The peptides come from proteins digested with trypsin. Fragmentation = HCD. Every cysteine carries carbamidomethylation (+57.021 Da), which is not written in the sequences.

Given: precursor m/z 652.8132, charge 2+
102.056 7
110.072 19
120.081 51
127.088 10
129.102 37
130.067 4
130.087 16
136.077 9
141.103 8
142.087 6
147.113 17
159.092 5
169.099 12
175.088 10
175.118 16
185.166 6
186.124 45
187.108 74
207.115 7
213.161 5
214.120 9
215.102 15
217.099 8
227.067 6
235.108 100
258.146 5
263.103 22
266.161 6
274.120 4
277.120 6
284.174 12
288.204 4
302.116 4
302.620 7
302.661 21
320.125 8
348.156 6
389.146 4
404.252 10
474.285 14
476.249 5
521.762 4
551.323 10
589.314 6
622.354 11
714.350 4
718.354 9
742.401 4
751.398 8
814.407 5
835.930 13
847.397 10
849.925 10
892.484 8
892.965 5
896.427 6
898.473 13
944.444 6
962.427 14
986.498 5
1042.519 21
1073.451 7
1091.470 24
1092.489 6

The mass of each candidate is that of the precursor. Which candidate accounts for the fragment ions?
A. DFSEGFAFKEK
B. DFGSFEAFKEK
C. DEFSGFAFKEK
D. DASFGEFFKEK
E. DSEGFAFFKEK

Answer: B

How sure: confident, 99%
Identified fragments: immonium E at 102.056 | immonium F at 120.081 | y_1-H2O+ at 129.102 | y_1-NH3+ at 130.087 | y_1+ at 147.113 | a_2+ at 235.108 | y_2-H2O+ at 258.146 | b_2+ at 263.103 | b_3-H2O+ at 302.116 | b_3+ at 320.125 | int FEA at 348.156 | b_4-H2O+ at 389.146 | y_3+ at 404.252 | int EAFK at 476.249 | y_9++ at 521.762 | y_4+ at 551.323 | y_5+ at 622.354 | y_6+ at 751.398 | y_7+ at 898.473 | y_9+ at 1042.519
Another precursor seems to contribute: DVEDEEDWIR/2 at m/z 653.29, with y_1+ at 175.118 | b_2+ at 215.102 | y_2+ at 288.204 | y_3+ at 474.285 | y_4+ at 589.314 | y_5+ at 718.354 | y_6+ at 847.397 | y_7+ at 962.427 | y_8+ at 1091.470